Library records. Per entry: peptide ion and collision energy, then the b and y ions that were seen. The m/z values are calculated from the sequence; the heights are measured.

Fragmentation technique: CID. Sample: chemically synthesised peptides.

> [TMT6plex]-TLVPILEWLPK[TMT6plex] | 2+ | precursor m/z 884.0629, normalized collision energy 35
peak 331.2179 13 <b1>
peak 376.2757 14 <y1>
peak 444.3019 39 <b2>
peak 473.3285 91 <y2>
peak 543.3704 81 <b3>
peak 586.4125 15 <y3>
peak 612.8813 5 <y8++>
peak 640.4232 3 <b4>
peak 662.4155 1 <y9++>
peak 718.9576 3 <y10++>
peak 753.5072 17 <b5>
peak 772.4919 29 <y4>
peak 866.5912 32 <b6>
peak 901.5345 8 <y5>
peak 995.6339 37 <b7>
peak 1014.6185 12 <y6>
peak 1127.7026 1 <y7>
peak 1181.7131 17 <b8>
peak 1224.7554 100 <y8>
peak 1294.7972 41 <b9>
peak 1323.8237 8 <y9>
peak 1436.9078 4 <y10>

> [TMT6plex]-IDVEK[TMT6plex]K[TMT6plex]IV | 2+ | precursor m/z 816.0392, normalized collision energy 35
peak 343.2543 9 <b1>
peak 458.2812 42 <b2>
peak 473.3467 19 <y4++>
peak 522.3287 3 <b5++>
peak 537.8680 7 <y5++>
peak 557.3496 6 <b3>
peak 587.4022 84 <y6++>
peak 588.4282 12 <y3>
peak 644.9156 14 <y7++>
peak 686.3922 27 <b4>
peak 700.9576 61 <b6++>
peak 757.4997 100 <b7++>
peak 945.6861 23 <y4>
peak 1043.6501 7 <b5>
peak 1074.7288 12 <y5>
peak 1173.7971 29 <y6>
peak 1288.8241 21 <y7>
peak 1400.9080 2 <b6>

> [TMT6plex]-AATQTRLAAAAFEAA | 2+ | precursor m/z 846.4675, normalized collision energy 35
peak 301.2073 14 <b1>
peak 372.2444 2 <b2>
peak 473.2921 2 <b3>
peak 486.2954 1 <b7++>
peak 495.7720 2 <y10++>
peak 521.8140 2 <b8++>
peak 546.2958 2 <y11++>
peak 557.3325 6 <b9++>
peak 592.8511 10 <b10++>
peak 601.3507 5 <b4>
peak 610.3251 1 <y12++>
peak 628.3696 29 <b11++>
peak 660.8489 3 <y13++>
peak 696.3675 3 <y14++>
peak 702.3984 21 <b5>
peak 721.3515 2 <y8>
peak 766.4252 98 <b13++>
peak 801.9437 100 <b14++>
peak 858.4995 1 <b6>
peak 971.5836 2 <b7>
peak 990.5367 3 <y10>
peak 1042.6206 2 <b8>
peak 1091.5844 2 <y11>
peak 1113.6577 4 <b9>
peak 1184.6949 3 <b10>
peak 1219.6429 1 <y12>
peak 1255.7321 4 <b11>
peak 1320.6907 3 <y13>
peak 1391.7278 4 <y14>
peak 1402.8004 3 <b12>

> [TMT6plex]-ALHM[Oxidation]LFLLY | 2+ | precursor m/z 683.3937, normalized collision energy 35
peak 295.1652 1 <y2>
peak 349.6965 4 <b4++>
peak 406.2385 9 <b5++>
peak 479.7727 45 <b6++>
peak 536.3148 100 <b7++>
peak 551.3503 3 <b3>
peak 592.8568 55 <b8++>
peak 698.3857 1 <b4>
peak 811.4698 3 <b5>
peak 958.5381 4 <b6>
peak 1071.6222 3 <b7>

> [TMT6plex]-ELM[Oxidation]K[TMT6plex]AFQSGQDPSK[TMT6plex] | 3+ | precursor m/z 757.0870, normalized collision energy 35
peak 359.2128 3 <b1>
peak 376.2757 7 <y1>
peak 560.3605 80 <y3>
peak 597.8515 7 <b6++>
peak 661.8808 7 <b7++>
peak 675.3875 7 <y4>
peak 705.3968 3 <b8++>
peak 797.9368 10 <b10++>
peak 855.4503 100 <b11++>
peak 860.4675 3 <y6>
peak 899.4821 7 <y12++>
peak 947.4995 7 <y7>
peak 956.0242 3 <y13++>

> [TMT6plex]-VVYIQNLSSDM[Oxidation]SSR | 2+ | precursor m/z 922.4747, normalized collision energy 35
peak 329.2386 50 <b1>
peak 428.3070 75 <b2>
peak 496.2184 50 <y4>
peak 591.3704 75 <b3>
peak 704.4544 75 <b4>
peak 785.3094 25 <y7>
peak 832.5130 50 <b5>
peak 946.5559 25 <b6>
peak 1012.4364 25 <y9>
peak 1059.6400 75 <b7>
peak 1140.4950 50 <y10>
peak 1146.6720 25 <b8>
peak 1253.5791 50 <y11>
peak 1348.7310 100 <b10>
peak 1416.6423 75 <y12>
peak 1515.7108 50 <y13>

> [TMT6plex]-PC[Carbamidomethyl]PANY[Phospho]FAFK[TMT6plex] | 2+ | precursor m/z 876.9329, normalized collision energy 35
peak 376.2757 56 <y1>
peak 487.2536 74 <b2>
peak 492.7433 1 <y5++>
peak 523.3442 24 <y2>
peak 584.3064 4 <b3>
peak 585.2833 2 <y7++>
peak 594.3813 12 <y3>
peak 633.8097 3 <y8++>
peak 655.3435 21 <b4>
peak 713.8250 2 <y9++>
peak 741.4497 19 <y4>
peak 769.3864 20 <b5>
peak 984.4793 14 <y5>
peak 1012.4161 14 <b6>
peak 1098.5222 22 <y6>
peak 1159.4845 11 <b7>
peak 1169.5593 11 <y7>
peak 1230.5216 25 <b8>
peak 1266.6122 100 <y8>
peak 1377.5901 41 <b9>
peak 1426.6428 6 <y9>